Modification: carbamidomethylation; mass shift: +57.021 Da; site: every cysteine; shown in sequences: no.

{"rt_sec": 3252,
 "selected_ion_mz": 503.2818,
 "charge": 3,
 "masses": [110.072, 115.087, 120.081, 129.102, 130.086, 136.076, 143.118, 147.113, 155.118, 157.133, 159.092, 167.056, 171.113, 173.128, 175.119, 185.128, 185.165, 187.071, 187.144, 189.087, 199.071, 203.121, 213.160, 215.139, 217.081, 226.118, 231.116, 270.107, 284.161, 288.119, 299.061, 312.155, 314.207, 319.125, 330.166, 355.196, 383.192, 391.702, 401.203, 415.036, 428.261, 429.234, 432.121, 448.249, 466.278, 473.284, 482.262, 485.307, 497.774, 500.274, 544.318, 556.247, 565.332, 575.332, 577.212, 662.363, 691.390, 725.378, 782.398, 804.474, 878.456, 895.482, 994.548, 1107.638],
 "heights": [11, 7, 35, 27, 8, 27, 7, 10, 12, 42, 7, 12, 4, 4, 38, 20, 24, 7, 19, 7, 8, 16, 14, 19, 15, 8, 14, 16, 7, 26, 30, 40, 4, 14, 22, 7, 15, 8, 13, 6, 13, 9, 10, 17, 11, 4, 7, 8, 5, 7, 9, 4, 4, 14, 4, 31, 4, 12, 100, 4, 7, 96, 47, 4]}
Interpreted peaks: 175.119 is y(1), 466.278 is y(3), 725.378 is y(5), 782.398 is y(6), 391.702 is y(6)^2, 895.482 is y(7), 448.249 is y(7)^2, 994.548 is y(8), 497.774 is y(8)^2, 1107.638 is y(9), 662.363 is y(11)^2, 185.128 is b(2), 401.203 is b(4), 878.456 is y(7)-17, 383.192 is b(4)-18, 157.133 is a(2), 143.118 is int(IG-28), 171.113 is int(IG), 185.165 is int(LV-28), 187.071 is int(AD), 187.144 is int(TL-28), 189.087 is int(DT-28), 199.071 is int(DT-18), 213.160 is int(LV), 215.139 is int(TL), 217.081 is int(DT), 270.107 is int(ADT-18), 288.119 is int(ADT), 312.155 is int(DTL-18), 314.207 is int(TLV), 330.166 is int(DTL), 429.234 is int(DTLV), 136.076 is imm. Y
Possible peptides:
1) IADTLVIGCVYKR | 99%
Modifications: only the fixed ones; Calculated mass: 1506.8228 Da; Share of listed intensity explained: 69%; Backbone bonds with an ion: 8 of 12

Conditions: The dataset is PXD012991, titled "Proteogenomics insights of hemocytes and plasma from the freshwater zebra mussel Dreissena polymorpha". The sample was taken from Dreissena polymorpha. The digestion used trypsin. The instrument in this experiment was Q Exactive.